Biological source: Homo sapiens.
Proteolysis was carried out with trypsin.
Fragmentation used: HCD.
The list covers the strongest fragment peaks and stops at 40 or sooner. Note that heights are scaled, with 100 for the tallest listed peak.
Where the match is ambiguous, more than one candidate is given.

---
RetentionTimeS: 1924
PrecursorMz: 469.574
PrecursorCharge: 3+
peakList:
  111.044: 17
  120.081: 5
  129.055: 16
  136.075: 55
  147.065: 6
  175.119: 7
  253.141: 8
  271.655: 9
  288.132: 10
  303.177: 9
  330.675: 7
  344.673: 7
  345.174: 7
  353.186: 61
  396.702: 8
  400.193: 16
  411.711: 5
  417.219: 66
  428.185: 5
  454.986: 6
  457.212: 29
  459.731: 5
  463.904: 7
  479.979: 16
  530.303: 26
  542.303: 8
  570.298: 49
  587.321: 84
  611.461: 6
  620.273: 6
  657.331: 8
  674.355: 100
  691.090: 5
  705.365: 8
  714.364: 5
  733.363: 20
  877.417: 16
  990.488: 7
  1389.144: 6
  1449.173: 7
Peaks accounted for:
136.075,immonium Y
175.119,y_1
303.177,y_2
400.193,y_3-NH3
417.219,y_3
457.212,b_4
463.904,p-NH3^3+
530.303,y_4
542.303,a_5
570.298,b_5
587.321,y_5
657.331,y_6-NH3
674.355,y_6
705.365,a_6
733.363,b_6
877.417,b_8
990.488,b_9
Call: GQRDLYSGLNQR, probability 0.99
Mods: none
Bond coverage: 8 of 11